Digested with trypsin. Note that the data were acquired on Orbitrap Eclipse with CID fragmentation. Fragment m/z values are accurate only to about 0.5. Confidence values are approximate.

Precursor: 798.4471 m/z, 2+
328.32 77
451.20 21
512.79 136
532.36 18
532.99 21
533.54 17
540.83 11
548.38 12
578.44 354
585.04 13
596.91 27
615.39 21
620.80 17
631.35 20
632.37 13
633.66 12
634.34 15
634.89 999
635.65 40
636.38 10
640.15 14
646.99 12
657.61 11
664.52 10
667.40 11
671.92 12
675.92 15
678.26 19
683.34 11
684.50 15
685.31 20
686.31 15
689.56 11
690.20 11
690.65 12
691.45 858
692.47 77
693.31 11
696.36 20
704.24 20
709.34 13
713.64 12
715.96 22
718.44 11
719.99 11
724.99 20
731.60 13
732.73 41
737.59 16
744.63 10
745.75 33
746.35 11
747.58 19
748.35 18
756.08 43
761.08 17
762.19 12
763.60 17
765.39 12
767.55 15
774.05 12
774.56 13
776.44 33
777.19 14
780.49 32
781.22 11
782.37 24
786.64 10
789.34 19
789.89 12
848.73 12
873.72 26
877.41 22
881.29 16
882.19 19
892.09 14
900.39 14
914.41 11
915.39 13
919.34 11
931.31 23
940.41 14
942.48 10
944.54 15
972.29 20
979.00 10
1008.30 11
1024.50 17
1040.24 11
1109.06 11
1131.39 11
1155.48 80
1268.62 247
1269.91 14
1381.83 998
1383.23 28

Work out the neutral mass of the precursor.
Neutral mass: 1594.880 Da; formula: (m/z − 1.00728) × 2.

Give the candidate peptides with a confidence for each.
(+304.21)-LAMQEFMILPV
ID confidence: 99%

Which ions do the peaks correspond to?
1381.83 → b9
1268.62 → b8
1155.48 → b7
328.32 → y3
877.41 → b5

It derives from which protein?
Gamma-enolase (Eno2, P17183), residues 163 to 173; the same sequence is also encoded elsewhere (other genes: 3).

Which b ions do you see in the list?
b5, b7, b8 and b9.

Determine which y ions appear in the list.
y3.

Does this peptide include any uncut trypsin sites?
None were missed.